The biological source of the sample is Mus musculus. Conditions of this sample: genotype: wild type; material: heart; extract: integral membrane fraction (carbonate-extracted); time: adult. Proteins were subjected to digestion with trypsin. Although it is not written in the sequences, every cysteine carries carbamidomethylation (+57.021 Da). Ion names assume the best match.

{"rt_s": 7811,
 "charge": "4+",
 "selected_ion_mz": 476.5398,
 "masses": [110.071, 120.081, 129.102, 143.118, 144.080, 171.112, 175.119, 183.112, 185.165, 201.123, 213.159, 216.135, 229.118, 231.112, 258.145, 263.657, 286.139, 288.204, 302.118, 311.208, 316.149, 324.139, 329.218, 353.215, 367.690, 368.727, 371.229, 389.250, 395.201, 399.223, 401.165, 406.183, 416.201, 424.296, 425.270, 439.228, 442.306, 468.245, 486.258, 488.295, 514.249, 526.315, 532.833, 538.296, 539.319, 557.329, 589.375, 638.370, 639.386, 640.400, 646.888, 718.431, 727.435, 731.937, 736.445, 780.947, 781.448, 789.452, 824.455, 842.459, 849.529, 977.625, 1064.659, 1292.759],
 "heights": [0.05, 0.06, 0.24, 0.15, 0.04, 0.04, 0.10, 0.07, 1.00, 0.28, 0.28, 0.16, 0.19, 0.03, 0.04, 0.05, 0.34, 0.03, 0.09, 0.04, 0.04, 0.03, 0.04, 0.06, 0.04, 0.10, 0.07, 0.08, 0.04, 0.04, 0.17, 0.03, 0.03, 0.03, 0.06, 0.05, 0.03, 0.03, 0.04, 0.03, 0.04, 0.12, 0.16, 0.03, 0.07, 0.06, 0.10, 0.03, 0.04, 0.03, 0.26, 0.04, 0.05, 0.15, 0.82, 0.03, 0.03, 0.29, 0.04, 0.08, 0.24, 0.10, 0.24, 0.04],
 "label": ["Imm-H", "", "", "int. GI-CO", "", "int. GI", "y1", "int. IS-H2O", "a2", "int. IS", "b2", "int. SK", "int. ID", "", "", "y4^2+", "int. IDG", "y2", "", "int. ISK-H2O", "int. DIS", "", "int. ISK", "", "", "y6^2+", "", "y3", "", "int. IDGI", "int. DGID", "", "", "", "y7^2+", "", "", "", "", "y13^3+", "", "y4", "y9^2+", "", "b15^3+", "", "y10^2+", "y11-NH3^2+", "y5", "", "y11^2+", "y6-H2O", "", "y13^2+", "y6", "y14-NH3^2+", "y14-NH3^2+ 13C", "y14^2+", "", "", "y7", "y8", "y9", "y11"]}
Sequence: IVIDGIDISKLPLHTLR [confident]
Modifications: none | Mass error: -0.1 ppm | Share of listed intensity explained: 83% | Bond coverage: 14 of 16 | Protein: ATP-binding cassette sub-family C member 9 (Abcc9, P70170) | Organism: Mus musculus | Neutral mass: 1902.130 Da